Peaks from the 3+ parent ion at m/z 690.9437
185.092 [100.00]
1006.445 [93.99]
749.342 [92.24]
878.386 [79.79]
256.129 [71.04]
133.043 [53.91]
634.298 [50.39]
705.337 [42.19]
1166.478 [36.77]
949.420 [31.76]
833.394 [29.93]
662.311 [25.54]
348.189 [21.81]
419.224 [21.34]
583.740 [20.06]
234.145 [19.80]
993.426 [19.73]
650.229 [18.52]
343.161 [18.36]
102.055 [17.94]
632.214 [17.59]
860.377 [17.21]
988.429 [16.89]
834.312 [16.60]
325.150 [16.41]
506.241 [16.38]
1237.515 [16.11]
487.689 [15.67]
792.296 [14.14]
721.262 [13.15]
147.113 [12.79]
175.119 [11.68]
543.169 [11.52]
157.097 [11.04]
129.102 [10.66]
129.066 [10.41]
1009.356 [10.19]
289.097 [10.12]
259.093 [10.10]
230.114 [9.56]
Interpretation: [+42.0106]-AAASSSDSDAC[+57.0215]GAESNEANSK (firm, 99%)
Molecular formula: C77H123N25O40S
Precursor error: +0.6 ppm
Intensity explained: 75%
Backbone bonds with an ion: 14 of 20
From protein: BBSome complex member BBS1 (BBS1, Q8NFJ9)
Organism: Homo sapiens
Observed mass: 2069.809 Da
Peak labels: 185.09 is b(2); 1006.45 is y(10); 749.34 is y(7); 878.39 is y(8); 256.13 is b(3); 133.04 is immonium C(cam); 1166.48 is y(11); 949.42 is y(9); 662.31 is y(6); 348.19 is y(3); 419.22 is y(4); 583.74 is y(11)++; 234.15 is y(2); 343.16 is b(4); 102.06 is immonium E; 860.38 is y(8)-H2O; 988.43 is y(10)-H2O; 834.31 is b(9); 325.15 is b(4)-H2O; 1237.52 is y(12); 147.11 is y(1); 157.10 is a(2); 129.10 is y(1)-H2O; 129.07 is internal GA; 289.10 is internal AC[+57.0215]G; 230.11 is internal AAS

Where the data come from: The specimen is from Homo sapiens. Sample conditions: clinical group: histologically normal; time: adult; material: adrenal gland; extract: basic reversed-phase peptide fractionation; method: basic reversed-phase fractionation, LTQ Orbitrap Velos; fraction: 04. The peptides come from proteins digested with trypsin. MS/MS fragmentation: HCD.